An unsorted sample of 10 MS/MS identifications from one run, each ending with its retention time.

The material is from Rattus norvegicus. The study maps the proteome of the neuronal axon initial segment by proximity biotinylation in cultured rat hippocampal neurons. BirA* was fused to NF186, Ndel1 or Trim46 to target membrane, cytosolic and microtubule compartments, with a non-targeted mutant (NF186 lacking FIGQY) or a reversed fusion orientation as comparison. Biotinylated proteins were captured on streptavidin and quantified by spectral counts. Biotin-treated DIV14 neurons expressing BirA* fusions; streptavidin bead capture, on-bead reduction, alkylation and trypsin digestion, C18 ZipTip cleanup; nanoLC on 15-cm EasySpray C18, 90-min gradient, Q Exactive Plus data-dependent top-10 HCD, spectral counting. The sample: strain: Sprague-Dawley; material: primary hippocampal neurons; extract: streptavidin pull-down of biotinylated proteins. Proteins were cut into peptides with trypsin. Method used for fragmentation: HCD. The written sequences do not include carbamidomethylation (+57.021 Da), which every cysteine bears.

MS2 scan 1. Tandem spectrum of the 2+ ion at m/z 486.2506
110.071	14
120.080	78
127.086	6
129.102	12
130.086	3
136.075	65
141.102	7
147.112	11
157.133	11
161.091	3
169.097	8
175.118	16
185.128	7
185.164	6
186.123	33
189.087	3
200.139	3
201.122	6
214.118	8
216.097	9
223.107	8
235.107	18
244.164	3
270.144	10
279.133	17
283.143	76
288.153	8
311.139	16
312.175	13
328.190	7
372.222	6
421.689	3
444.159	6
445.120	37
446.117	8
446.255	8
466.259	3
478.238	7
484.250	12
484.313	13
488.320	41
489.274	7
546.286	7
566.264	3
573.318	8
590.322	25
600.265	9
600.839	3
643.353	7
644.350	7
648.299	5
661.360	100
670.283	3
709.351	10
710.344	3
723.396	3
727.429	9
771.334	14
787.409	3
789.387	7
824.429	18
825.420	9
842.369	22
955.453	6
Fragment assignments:
imm. F: 120.080
imm. Y: 136.075
y1: 175.118
int LS: 201.122
int TN: 216.097
int YA: 235.107
a2: 283.143
b2: 311.139
y4: 489.274
y5: 590.322
y6-H2O: 643.353
y6: 661.360
b6: 710.344
y7: 824.429
Possible identities:
1. FYATNLSR - secure, 99%
Eluted at 43.0 min

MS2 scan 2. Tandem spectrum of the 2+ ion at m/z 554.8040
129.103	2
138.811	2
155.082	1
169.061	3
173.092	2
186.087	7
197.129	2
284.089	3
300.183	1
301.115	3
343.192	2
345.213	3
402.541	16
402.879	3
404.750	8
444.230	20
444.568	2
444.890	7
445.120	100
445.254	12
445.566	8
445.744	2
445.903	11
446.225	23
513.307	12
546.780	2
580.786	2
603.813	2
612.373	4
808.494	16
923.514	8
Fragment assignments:
y1-H2O: 129.103
b2-NH3: 169.061
b2: 186.087
b3-NH3: 284.089
b3: 301.115
y3: 345.213
y8²⁺: 404.750
y5: 513.307
y6: 612.373
y8: 808.494
y9: 923.514
Possible identities:
1. GQDPVVPAPTK - secure, 99%
Eluted at 37.5 min

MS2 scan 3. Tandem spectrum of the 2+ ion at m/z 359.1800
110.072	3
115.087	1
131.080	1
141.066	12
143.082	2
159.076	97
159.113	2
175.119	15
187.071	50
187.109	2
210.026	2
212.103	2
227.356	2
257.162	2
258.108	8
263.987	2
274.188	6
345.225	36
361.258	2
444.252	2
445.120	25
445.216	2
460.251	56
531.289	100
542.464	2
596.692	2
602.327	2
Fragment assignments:
int AA-CO: 115.087
int AA: 143.082
a2: 159.076
y1: 175.119
b2: 187.071
y2-NH3: 257.162
b3: 258.108
y2: 274.188
y3: 345.225
y4: 460.251
y5: 531.289
y6: 602.327
Possible identities:
1. DAADAVR - secure, 99%
Eluted at 22.1 min

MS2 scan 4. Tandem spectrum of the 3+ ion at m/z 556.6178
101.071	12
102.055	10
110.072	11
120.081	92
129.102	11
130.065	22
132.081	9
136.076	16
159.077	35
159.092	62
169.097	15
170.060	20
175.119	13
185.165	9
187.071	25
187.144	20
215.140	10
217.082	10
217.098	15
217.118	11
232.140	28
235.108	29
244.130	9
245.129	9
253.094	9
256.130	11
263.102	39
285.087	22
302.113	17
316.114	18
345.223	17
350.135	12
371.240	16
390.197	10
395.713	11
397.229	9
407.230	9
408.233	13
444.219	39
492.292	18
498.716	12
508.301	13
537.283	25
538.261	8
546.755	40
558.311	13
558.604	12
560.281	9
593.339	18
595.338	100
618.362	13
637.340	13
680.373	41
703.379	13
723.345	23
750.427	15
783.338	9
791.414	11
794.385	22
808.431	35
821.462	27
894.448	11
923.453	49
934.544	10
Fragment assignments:
imm. E: 102.055
imm. H: 110.072
imm. F: 120.081
y1: 175.119
a2: 235.108
int PSA: 256.130
b2: 263.102
b3: 350.135
y3: 371.240
y4: 508.301
y11²⁺: 595.338
y5: 637.340
y13²⁺: 703.379
y6: 750.427
y7: 821.462
y8: 934.544
Possible identities:
1. FDSEPSALALEHPVR - secure, 99%
Probably co-isolated: WDQSTFIGR [z=2] - y2 232.140, b2 302.113, y3 345.223, y4 492.292, y5 593.339, y6 680.373, y7 808.431, y8 923.453
Eluted at 56.0 min

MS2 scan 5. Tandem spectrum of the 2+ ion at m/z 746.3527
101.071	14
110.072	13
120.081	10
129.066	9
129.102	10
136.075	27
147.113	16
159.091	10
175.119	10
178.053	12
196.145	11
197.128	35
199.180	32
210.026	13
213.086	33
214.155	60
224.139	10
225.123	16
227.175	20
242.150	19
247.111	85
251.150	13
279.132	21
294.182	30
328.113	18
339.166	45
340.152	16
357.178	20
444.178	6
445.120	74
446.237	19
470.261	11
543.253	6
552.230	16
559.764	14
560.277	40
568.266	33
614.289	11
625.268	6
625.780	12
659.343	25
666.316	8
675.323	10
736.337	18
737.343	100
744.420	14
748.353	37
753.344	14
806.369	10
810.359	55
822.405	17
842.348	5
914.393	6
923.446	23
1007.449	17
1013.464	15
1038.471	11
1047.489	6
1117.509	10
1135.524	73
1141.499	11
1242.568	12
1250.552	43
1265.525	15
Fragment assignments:
a1: 101.071
imm. F: 120.081
y1-H2O: 129.102
y1: 147.113
int DP: 213.086
a2: 214.155
b2-H2O: 224.139
b2-NH3: 225.123
b2: 242.150
y2: 294.182
int DPD: 328.113
b3-H2O: 339.166
b3-NH3: 340.152
b3: 357.178
b5-NH3: 552.230
y10²⁺: 568.266
y11²⁺: 625.780
prec-H2O²⁺: 737.343
y6: 753.344
y7: 810.359
y8: 923.446
y9: 1038.471
y10-H2O: 1117.509
y10: 1135.524
y11: 1250.552
Possible identities:
1. QIDPDLGSQEDFK - secure, 99%
Eluted at 54.6 min

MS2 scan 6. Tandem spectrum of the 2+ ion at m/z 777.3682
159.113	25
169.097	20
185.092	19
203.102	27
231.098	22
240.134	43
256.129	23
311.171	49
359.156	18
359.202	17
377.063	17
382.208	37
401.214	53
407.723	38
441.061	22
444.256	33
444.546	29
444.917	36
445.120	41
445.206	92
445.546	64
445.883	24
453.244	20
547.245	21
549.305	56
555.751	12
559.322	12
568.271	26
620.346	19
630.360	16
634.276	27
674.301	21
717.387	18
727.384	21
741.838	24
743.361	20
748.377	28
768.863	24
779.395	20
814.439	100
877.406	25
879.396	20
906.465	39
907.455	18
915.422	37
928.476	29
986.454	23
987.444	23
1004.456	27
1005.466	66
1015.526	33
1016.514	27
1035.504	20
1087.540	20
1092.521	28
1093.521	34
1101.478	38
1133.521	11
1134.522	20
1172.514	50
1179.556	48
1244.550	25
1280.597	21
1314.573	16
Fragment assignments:
b2: 169.097
b3: 240.134
b4: 311.171
b5: 382.208
y3: 401.214
b6: 453.244
b7: 568.271
y15²⁺: 741.838
y6: 743.361
y8: 915.422
y9: 986.454
y10: 1101.478
y11: 1172.514
Possible identities:
1. APAAAADAGDVQDPER - probable, 90%
Probably co-isolated: TTATSGESAQAPSAFK [z=2] - b2 203.102, y5 549.305, y9 906.465, y10 1035.504, y12 1179.556
Eluted at 39.8 min

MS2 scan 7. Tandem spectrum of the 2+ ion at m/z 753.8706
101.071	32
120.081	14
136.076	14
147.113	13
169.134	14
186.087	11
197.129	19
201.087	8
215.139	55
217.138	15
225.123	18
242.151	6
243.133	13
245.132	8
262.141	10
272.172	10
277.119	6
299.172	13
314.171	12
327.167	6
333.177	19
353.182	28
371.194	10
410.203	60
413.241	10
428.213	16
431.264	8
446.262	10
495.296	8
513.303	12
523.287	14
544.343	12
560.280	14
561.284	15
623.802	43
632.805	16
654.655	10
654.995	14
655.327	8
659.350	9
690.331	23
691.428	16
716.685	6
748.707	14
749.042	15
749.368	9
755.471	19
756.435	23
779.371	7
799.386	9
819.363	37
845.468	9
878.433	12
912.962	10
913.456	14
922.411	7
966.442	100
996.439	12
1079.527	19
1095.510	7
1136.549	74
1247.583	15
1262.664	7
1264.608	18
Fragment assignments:
imm. Q: 101.071
imm. F: 120.081
y1: 147.113
int QG: 186.087
a2: 215.139
b2-H2O: 225.123
int IQ: 242.151
b2: 243.133
y2: 262.141
int FE: 277.119
int IQG: 299.172
y3: 333.177
b3-H2O: 353.182
b3: 371.194
b4-H2O: 410.203
b4: 428.213
y4: 446.262
b5-H2O: 523.287
y5: 561.284
y11-H2O²⁺: 623.802
y11²⁺: 632.805
y6: 690.331
y8: 966.442
y9: 1079.527
y10: 1136.549
y11-NH3: 1247.583
y11: 1264.608
Possible identities:
1. EIQGLFEEDIADK - secure, 99%
Eluted at 67.3 min

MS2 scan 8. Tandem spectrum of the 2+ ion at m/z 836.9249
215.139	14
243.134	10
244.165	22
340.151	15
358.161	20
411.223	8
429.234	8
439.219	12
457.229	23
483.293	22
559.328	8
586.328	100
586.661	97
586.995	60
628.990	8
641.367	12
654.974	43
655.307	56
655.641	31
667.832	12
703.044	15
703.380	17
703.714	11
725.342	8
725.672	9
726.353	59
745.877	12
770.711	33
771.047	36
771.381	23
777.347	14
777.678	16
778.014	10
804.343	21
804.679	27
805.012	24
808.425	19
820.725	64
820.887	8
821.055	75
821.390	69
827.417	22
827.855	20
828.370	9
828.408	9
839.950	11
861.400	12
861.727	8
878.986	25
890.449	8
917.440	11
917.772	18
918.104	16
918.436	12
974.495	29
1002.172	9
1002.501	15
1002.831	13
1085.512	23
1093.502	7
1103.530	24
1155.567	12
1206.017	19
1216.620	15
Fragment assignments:
a2: 215.139
b2: 243.134
y2: 244.165
b3-H2O: 340.151
b3: 358.161
a4: 429.234
b4-H2O: 439.219
b4: 457.229
y5: 483.293
y7: 641.367
prec-NH3²⁺: 828.408
y10: 974.495
y11: 1103.530
y12: 1216.620
Possible identities:
1. EIDVLEFGESAPAAPK - secure, 99%
Eluted at 71.4 min

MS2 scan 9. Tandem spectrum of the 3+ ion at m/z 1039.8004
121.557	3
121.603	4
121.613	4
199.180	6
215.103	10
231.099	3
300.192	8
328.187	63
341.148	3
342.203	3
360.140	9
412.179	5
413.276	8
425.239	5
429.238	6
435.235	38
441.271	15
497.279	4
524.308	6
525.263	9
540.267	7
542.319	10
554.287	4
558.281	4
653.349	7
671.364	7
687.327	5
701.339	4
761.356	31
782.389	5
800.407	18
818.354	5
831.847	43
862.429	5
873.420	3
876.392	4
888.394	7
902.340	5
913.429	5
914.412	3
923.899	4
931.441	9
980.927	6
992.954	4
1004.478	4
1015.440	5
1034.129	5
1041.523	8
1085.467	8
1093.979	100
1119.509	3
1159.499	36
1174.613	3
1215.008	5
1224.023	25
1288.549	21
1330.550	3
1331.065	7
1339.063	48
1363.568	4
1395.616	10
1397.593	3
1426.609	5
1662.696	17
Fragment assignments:
b2: 215.103
int TE: 231.099
a3: 300.192
b3: 328.187
int PEN: 341.148
int DII: 342.203
int TEE: 360.140
a4: 413.276
y3: 435.235
b4: 441.271
b5-H2O: 524.308
b5: 542.319
b6-H2O: 653.349
b6: 671.364
y6: 761.356
b7-H2O: 782.389
b7: 800.407
y14²⁺: 831.847
y7: 876.392
y15²⁺: 888.394
b8-H2O: 913.429
y16²⁺: 923.899
b8: 931.441
y17²⁺: 980.927
y8: 1004.478
prec-NH3³⁺: 1034.129
y19-NH3²⁺: 1085.467
y19²⁺: 1093.979
y9: 1119.509
y20²⁺: 1159.499
y21-H2O²⁺: 1215.008
y21²⁺: 1224.023
y22²⁺: 1288.549
y23-NH3²⁺: 1330.550
y23²⁺: 1339.063
y11: 1363.568
y24²⁺: 1395.616
y14: 1662.696
Possible identities:
1. VDIITEEMPENALPSDEDDKDPNDPYR - secure, 99%
Eluted at 70.3 min

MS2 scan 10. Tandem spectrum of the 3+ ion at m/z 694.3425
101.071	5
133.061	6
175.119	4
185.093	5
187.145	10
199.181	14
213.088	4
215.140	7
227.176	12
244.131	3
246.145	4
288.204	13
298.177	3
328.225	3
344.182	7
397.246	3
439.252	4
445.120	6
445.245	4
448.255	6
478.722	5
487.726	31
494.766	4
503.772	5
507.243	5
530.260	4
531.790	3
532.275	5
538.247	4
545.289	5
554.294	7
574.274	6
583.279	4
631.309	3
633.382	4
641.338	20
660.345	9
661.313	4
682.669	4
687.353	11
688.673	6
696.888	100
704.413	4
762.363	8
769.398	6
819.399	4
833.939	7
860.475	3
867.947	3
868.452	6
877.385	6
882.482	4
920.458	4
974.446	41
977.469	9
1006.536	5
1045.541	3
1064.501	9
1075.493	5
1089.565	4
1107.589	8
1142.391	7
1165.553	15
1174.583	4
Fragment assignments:
imm. Q: 101.071
y1: 175.119
b2: 185.093
y2: 288.204
b3: 298.177
b4: 397.246
y8-H2O²⁺: 478.722
y8²⁺: 487.726
b10-H2O²⁺: 494.766
b10²⁺: 503.772
y4: 532.275
y9²⁺: 538.247
b11-H2O²⁺: 545.289
b11²⁺: 554.294
y5: 661.313
prec-NH3³⁺: 688.673
b7: 704.413
y6: 762.363
b9-H2O: 860.475
y7: 877.385
y8: 974.446
b10: 1006.536
y9: 1075.493
b11-H2O: 1089.565
b11: 1107.589
Possible identities:
1. SPLVHVASSQTPDTEEDLR - secure, 99%
Eluted at 51.0 min